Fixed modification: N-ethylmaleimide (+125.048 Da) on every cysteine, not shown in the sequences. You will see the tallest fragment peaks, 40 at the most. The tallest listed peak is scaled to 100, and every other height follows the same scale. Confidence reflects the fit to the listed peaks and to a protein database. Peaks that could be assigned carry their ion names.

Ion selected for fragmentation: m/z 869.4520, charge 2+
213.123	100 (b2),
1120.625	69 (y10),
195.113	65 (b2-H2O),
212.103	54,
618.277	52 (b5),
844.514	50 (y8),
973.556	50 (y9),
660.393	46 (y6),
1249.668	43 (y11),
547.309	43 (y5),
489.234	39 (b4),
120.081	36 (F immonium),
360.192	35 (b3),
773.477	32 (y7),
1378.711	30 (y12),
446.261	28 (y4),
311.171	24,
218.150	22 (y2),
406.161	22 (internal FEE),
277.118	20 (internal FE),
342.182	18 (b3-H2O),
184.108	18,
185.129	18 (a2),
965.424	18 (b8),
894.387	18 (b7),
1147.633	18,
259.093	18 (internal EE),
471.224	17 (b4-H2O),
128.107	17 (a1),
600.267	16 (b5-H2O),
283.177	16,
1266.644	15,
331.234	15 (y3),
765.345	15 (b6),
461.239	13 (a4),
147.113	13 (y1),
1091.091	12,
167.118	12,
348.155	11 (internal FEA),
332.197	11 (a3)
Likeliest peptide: [+42.0106]-LGFEEFEALLTDIAK, probability 80%; else other, probability 20%

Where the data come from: Species of origin: Drosophila melanogaster. Sample conditions: strain: S2R+; material: cells; genotype: control knockdown (lacZ dsRNA). Proteins were proteolysed with trypsin. The instrument was Q Exactive Plus, and the fragmentation method was HCD.